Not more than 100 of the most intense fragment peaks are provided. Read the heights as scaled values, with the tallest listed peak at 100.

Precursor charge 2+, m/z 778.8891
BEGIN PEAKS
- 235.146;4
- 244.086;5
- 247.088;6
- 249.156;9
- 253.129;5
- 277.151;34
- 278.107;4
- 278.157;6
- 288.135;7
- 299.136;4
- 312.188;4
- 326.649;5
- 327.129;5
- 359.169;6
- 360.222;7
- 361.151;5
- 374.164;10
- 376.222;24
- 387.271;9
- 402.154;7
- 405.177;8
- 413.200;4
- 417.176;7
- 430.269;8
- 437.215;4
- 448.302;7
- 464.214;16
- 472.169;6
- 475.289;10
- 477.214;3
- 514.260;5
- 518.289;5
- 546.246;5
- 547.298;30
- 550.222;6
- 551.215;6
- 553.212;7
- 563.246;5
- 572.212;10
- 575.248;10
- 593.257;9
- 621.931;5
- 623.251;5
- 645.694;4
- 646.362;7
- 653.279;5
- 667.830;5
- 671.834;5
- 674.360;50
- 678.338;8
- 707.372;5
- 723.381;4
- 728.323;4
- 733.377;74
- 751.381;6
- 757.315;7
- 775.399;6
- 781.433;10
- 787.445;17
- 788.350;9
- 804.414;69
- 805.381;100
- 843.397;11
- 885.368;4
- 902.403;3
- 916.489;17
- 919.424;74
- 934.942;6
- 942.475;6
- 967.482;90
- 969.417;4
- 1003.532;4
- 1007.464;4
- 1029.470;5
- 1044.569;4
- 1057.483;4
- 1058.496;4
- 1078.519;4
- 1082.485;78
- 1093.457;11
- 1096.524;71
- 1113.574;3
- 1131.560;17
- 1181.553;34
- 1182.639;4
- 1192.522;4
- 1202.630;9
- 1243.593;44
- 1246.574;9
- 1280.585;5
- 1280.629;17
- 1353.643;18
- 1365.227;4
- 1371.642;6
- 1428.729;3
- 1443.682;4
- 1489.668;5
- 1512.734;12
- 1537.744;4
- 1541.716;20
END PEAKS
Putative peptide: YLVVYNPFEQER
Confidence: 0.90
Modified residues: none
Chemical formula: C73H105N17O21
Bonds covered: 5 of 11
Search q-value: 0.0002
From protein: Alpha-mannosidase 2 (Man2a1, P27046)
Location: 649-660
Fragment annotation: 249.16 (a2), 277.15 (b2), 359.17 (int(NPF)), 376.22 (b3), 405.18 (int(FEQ)), 475.29 (b4), 788.35 (y6-NH3), 805.38 (y6), 902.40 (y7-NH3), 919.42 (y7), 1082.49 (y8), 1181.55 (y9), 1280.63 (y10)

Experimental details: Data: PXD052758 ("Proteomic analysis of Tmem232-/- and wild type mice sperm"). The sample analysed here came from Mus musculus. Conditions of this sample: material: sperm from caudal epididymis; time: 8 weeks old; multiplexed genotypes: Tmem232 knockout and wild type. The peptides come from proteins digested with trypsin. The instrument in this experiment was timsTOF Pro. Fragment m/z values are singly charged equivalents where a charge could be assigned, and as recorded otherwise.